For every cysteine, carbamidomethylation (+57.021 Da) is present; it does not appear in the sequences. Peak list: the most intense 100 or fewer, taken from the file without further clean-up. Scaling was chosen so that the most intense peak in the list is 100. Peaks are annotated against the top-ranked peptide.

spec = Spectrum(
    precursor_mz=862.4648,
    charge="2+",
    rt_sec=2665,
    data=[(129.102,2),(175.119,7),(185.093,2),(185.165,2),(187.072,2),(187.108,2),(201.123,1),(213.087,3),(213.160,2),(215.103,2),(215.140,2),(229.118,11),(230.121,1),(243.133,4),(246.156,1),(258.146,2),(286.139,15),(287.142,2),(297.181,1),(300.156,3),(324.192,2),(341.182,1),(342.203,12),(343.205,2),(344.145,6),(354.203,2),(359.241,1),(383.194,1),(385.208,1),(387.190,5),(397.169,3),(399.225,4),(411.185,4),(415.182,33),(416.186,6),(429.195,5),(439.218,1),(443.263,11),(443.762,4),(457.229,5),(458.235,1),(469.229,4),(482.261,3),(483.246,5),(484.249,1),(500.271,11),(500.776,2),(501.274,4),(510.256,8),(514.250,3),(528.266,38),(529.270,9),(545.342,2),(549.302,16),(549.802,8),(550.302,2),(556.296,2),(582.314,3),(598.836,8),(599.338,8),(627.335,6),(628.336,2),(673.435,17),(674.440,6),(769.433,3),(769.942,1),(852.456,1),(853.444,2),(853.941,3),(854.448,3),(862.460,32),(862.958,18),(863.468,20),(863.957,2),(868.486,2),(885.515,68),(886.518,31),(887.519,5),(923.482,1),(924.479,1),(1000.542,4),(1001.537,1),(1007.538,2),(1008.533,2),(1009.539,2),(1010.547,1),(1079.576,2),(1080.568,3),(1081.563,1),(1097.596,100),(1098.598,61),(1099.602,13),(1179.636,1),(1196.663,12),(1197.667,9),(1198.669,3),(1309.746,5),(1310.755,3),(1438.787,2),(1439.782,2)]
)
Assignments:
- y1 +R, 175.119
- y2 +A, 246.156
- y3 +L, 359.241
- y5 +SV, 545.342
- y6 +K, 673.435
- y8 +PD, 885.515
- y8^2, 443.263
- y9 +D, 1000.542
- y10 +P, 1097.596
- y10^2, 549.302
- y11 +V, 1196.663
- y11^2, 598.836
- y12 +L, 1309.746
- y13 +E, 1438.787
- y14^2 +V, 769.433
- b2 +AD, 187.072
- b3 +V, 286.139
- b4 +E, 415.182
- b5 +L, 528.266
- b6 +V, 627.335
- y8-NH3, 868.486
- y10-H2O, 1079.576
- y10-NH3, 1080.568
- y11-NH3, 1179.636
- b4-H2O, 397.169
- b5-H2O, 510.256
- a3, 258.146
- a4, 387.190
- a5, 500.271
- a6, 599.338
- precursor^2, 862.460
- internal PD-CO, 185.093
- internal LV-CO, 185.165
- internal SV, 187.108
- internal VE-CO, 201.123
- internal PD, 213.087
- internal LV, 213.160
- internal DV, 215.103
- internal EL-CO, 215.140
- internal VE, 229.118
- internal EL, 243.133
- internal VEL-H2O, 324.192
- internal PDK, 341.182
- internal VEL, 342.203
- internal DVE, 344.145
- internal DVEL, 457.229
- internal VE+i, 230.121
- b3+i, 287.142
- internal VEL+i, 343.205
- b4+i, 416.186
- y8^2+i, 443.762
- internal DVEL+i, 458.235
- a5+i, 501.274
- b5+i, 529.270
- y10^2+i, 549.802
- y10^2+2i, 550.302
- b6+i, 628.336
- y6+i, 674.440
- precursor^2+i, 862.958
- y8+i, 886.518
- y8+2i, 887.519
- y9+i, 1001.537
- y10-NH3+i, 1081.563
- y10+i, 1098.598
- y10+2i, 1099.602
- y11+i, 1197.667
- y11+2i, 1198.669
- y12+i, 1310.755
- y13+i, 1439.782
Best match: ADVELVPDPDKSVLAR
Posterior probability: 99%
Modifications: none | Formula: C75H126N20O26 | Theoretical neutral mass: 1722.9152 Da | Matched intensity: 89% | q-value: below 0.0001 | Residues whose order the peaks leave open: A1-D2, P9-D10, S12-V13

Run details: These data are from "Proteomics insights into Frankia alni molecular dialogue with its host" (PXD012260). Species of origin: Frankia alni ACN14a. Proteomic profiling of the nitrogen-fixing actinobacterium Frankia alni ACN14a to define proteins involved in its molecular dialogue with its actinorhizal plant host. Recorded for this sample: strain: ACN14a. The proteins underwent trypsin digestion. The data come from Q Exactive.